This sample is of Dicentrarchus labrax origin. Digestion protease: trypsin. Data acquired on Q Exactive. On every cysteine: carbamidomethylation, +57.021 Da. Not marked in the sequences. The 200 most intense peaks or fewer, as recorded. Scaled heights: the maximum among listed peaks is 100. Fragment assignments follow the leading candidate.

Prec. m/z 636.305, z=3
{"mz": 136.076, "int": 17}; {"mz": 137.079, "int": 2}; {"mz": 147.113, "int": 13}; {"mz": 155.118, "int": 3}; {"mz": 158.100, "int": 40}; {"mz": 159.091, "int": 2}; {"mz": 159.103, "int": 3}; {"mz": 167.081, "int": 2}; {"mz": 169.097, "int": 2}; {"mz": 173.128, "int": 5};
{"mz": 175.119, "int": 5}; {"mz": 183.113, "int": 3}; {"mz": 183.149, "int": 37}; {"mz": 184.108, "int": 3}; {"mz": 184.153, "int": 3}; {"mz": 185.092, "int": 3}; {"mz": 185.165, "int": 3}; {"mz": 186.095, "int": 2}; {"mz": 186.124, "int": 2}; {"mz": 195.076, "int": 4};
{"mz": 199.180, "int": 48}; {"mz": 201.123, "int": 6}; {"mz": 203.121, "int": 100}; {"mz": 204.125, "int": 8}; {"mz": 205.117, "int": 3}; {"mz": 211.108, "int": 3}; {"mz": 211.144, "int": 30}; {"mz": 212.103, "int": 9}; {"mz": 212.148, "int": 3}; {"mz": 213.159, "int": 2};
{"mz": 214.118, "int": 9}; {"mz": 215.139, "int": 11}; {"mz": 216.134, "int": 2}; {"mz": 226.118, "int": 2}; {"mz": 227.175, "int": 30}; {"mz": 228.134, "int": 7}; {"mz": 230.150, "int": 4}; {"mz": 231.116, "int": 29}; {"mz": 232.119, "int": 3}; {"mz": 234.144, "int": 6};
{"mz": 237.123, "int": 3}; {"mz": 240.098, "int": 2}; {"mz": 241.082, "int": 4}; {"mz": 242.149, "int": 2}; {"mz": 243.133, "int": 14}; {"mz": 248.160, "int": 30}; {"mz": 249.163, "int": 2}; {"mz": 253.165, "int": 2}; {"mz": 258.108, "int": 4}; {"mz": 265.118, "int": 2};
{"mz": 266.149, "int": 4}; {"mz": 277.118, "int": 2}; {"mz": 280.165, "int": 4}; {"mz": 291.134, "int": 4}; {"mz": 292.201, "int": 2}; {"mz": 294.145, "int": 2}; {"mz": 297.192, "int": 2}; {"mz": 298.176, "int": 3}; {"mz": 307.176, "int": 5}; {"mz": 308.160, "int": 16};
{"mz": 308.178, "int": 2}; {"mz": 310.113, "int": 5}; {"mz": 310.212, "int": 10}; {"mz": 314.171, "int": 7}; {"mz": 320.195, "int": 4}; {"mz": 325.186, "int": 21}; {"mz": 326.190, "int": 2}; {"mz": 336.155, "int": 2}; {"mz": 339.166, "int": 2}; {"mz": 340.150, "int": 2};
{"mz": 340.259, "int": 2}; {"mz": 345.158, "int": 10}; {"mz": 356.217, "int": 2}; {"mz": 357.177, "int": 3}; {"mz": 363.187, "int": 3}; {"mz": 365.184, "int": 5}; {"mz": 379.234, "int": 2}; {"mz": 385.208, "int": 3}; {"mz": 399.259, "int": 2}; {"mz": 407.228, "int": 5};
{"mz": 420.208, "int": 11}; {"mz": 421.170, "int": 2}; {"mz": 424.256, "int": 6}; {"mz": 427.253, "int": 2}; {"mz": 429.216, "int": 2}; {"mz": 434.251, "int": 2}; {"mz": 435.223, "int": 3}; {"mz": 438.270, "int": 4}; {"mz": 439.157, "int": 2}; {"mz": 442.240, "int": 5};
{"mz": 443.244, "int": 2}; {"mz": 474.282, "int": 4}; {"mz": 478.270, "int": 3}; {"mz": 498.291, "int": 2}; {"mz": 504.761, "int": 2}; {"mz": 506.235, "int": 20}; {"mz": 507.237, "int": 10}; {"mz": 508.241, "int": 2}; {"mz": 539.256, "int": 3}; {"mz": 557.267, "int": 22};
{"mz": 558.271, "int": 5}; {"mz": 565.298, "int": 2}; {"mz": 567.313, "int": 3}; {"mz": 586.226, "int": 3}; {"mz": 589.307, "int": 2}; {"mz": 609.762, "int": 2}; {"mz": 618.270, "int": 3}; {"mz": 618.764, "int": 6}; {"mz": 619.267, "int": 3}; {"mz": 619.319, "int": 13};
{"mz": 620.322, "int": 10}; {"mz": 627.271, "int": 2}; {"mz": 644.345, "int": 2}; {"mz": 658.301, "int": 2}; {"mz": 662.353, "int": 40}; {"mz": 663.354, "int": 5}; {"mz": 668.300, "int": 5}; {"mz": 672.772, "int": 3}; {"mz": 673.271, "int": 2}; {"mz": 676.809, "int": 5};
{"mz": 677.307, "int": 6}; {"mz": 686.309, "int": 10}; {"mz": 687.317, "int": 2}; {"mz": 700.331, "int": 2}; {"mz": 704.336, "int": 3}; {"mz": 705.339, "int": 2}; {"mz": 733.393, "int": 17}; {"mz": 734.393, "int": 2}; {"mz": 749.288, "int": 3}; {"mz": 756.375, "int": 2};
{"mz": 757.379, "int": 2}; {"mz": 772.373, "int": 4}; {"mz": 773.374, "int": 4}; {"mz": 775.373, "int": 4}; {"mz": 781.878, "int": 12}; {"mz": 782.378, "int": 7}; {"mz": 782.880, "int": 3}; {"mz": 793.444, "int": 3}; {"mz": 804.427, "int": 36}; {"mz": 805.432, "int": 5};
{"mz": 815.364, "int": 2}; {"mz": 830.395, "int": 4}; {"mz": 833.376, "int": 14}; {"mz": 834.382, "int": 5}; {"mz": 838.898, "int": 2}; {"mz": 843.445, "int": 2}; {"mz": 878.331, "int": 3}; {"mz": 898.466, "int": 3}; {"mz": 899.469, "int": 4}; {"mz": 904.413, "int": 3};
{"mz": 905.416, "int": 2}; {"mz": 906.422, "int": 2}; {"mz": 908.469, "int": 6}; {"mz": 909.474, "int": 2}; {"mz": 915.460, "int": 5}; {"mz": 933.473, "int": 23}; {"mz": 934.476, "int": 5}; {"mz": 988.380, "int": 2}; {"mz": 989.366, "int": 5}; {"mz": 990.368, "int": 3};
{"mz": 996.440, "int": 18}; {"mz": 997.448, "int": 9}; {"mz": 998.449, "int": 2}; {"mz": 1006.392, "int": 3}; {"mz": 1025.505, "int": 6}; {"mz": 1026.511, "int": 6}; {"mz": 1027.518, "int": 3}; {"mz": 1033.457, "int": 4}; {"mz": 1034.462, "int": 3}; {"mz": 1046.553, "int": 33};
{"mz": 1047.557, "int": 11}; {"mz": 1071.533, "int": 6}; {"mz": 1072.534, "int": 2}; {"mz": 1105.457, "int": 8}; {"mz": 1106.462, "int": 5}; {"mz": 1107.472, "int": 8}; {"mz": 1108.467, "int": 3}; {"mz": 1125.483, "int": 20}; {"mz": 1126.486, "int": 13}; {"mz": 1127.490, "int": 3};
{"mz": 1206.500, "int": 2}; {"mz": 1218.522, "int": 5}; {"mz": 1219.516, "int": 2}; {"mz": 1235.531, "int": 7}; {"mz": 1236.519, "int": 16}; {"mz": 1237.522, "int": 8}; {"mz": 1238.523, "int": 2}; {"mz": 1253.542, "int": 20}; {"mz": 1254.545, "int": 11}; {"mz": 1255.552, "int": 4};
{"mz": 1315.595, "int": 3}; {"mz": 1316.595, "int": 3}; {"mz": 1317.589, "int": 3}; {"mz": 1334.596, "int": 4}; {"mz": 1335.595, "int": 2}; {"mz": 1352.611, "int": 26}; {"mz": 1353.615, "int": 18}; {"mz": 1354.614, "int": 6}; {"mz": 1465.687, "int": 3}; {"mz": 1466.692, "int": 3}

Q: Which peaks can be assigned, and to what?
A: 203.12 a2, 248.16 y2, 231.12 b2, 1352.61 y11, 557.27 y5, 325.19 internal-NPI, 1125.48 y9, 1253.54 y10, 996.44 y8, 1353.62 y11 13C, 136.08 imm Y, 1236.52 y10-NH3, 833.38 y7, 147.11 y1, 1126.49 y9 13C, 781.88 y13^2, 1254.55 y10 13C, 420.21 y4, 345.16 b3, 686.31 y6, 310.21 internal-PIV, 997.45 y8 13C, 1107.47 y9-H2O, 204.13 a2 13C, 1237.52 y10-NH3 13C, 782.38 y13^2 13C, 1235.53 y10-H2O, 618.76 y10-NH3^2, 424.26 internal-VNPI, 1354.61 y11 13C2, 677.31 y11^2 13C, 834.38 y7 13C, 676.81 y11^2, 558.27 y5 13C, 310.11 internal-HGD, 668.30 y6-H2O, 230.15 y2-H2O, 1255.55 y10 13C2, 1334.60 y11-H2O, 438.27 internal-PIVQ, 1465.69 y12, 618.27 y10-H2O^2, 363.19 y3, 357.18 internal-VQE, 1127.49 y9 13C2, 1466.69 y12 13C, 539.26 y5-H2O, 232.12 b2 13C, 782.88 y13^2 13C2, 567.31 internal-PIVQE, 619.27 y10-NH3^2 13C, 1108.47 y9-H2O 13C, 326.19 internal-NPI 13C, 249.16 y2 13C, 838.90 y14^2, 1238.52 y10-NH3 13C2, 439.16 internal-EHGD, 1335.60 y11-H2O 13C, 998.45 y8 13C2, 421.17 internal-QEY, 815.36 y7-H2O, 627.27 y10^2, 137.08 imm Y 13C, 339.17 internal-VQE-H2O, 687.32 y6 13C

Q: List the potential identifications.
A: MVNPIVQEYFEHGDTK [secure]